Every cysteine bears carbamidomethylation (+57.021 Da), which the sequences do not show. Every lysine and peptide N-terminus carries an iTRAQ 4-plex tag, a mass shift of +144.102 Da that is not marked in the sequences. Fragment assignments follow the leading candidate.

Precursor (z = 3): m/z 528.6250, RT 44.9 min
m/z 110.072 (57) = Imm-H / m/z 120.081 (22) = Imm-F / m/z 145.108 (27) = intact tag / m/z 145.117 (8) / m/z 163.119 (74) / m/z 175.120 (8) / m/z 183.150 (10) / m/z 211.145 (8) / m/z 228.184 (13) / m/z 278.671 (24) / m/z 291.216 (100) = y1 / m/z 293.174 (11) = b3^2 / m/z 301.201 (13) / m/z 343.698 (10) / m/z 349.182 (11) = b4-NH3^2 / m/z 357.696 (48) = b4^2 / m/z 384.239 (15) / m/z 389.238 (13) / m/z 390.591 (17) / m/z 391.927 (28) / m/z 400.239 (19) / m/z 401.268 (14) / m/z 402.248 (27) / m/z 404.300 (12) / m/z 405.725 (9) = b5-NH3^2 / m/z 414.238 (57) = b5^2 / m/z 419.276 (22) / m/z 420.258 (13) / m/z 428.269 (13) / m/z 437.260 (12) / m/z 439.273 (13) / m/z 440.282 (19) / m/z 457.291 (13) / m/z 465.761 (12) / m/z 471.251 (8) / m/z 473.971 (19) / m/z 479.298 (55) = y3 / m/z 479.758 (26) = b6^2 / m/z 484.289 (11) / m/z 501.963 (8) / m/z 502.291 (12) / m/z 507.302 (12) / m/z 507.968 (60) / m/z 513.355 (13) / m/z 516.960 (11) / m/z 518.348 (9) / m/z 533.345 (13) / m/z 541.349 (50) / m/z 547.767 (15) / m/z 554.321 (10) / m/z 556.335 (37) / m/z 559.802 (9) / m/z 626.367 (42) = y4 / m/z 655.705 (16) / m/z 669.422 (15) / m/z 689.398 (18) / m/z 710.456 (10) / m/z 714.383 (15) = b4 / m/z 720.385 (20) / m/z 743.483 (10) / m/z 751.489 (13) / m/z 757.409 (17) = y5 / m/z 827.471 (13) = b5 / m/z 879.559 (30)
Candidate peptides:
- FRHELMFSTK	99%
Mods: only the fixed ones; Elemental formula: C67[13C]6H114N18[15N]2O17S; Calculated monoisotopic mass: 1582.8534 Da; Error: -0.1 ppm; Explained intensity: 37%; Bond coverage: 6 of 9; From protein: Ubiquitin carboxyl-terminal hydrolase 33 (USP33, Q8TEY7); Protein's organism: Homo sapiens; Precursor neutral mass: 1582.853 Da; Residues whose order the peaks leave open: F1-H3, S8-T9

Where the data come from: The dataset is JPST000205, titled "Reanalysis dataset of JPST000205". The sample analysed here came from Homo sapiens. Quantitative proteomics comparing a metastatic clone of the colorectal cancer cell line HCT116 with its non-metastatic parent clone. Samples were iTRAQ 4-plex labelled (metastatic: 116/117. The sample: strain: HCT116; material: cells; health: colorectal cancer; itraq mix: metastatic clone (116, 117) vs non-metastatic parent clone (114, 115). Digestion enzyme: trypsin. For these measurements the instrument was LTQ Orbitrap Velos.